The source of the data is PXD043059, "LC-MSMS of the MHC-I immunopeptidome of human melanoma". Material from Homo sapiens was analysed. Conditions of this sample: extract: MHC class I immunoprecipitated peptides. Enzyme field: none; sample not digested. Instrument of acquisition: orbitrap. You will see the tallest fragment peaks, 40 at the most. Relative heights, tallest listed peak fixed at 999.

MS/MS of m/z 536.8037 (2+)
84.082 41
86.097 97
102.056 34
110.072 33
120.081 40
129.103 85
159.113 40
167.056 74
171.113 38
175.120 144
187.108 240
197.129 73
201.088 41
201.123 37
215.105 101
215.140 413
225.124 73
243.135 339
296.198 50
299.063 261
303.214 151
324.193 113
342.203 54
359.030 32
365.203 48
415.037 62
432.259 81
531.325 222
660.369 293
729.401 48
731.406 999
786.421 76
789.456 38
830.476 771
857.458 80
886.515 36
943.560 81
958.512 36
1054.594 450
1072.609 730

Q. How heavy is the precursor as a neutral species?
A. By the relation M = (m/z − 1.00728) × 2, M is 1071.593 Da.

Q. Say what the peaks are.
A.
mz,ion
175.120,y1 +R
303.214,y2 +K
432.259,y3 +E
531.325,y4 +V
660.369,y5 +E
731.406,y6 +A
830.476,y7 +V
943.560,y8 +L
243.135,b2 +EL
342.203,b3 +V
225.124,b2-H2O
324.193,b3-H2O
102.056,a1
215.140,a2
1072.609,prec
171.113,internal VA
201.088,internal AE
84.082,Imm-K-NH3
86.097,Imm-L/I

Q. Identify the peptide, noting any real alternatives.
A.
1. ELVAEVEKR (prob. 0.99)

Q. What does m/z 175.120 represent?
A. It is y1 at m/z 175.120: the last residue (R), charge 1+.

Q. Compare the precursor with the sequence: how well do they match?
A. The mass error is +0.4 ppm, as the calculated m/z is 536.8035.